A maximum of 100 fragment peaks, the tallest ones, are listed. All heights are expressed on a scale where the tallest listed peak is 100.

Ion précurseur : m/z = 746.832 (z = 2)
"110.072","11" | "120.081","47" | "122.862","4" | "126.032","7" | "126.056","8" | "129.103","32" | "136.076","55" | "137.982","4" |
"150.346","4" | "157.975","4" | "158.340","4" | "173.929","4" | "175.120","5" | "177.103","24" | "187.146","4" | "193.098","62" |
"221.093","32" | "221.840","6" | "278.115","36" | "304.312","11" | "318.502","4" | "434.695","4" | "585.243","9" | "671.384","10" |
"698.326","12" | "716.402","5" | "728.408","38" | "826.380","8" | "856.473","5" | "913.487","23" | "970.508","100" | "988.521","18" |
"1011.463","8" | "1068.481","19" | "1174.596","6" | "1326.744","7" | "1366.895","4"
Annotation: 120.08 [F immonium]; 136.08 [Y immonium]; 193.10 [a2]; 221.09 [b2]; 278.12 [b3]; 585.24 [y4]; 671.38 [y6-H3PO4]; 698.33 [y5]; 728.41 [y7-H3PO4]; 826.38 [y7]; 856.47 [y9-H3PO4]; 913.49 [y10-H3PO4]; 970.51 [y11-H3PO4]; 1011.46 [y10]; 1068.48 [y11]; 1174.60 [y13-H3PO4]
Hits: {"GYGFGGGAGALTRT[Phospho]Q": "moderate", "GYGFGGGAGALT[Phospho]RTQ": "very weak"}
Too few site-determining ions to place the modification firmly.
Organism: Exaiptasia diaphana

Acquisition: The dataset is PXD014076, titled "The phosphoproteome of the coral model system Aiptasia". The sample was obtained from Exaiptasia diaphana. Experimental condition: material: whole anemones; extract: TiO2 phosphopeptide enrichment after high pH fractionation. Protease used: trypsin. The software merged each recognised isotope cluster into one peak at charge 1.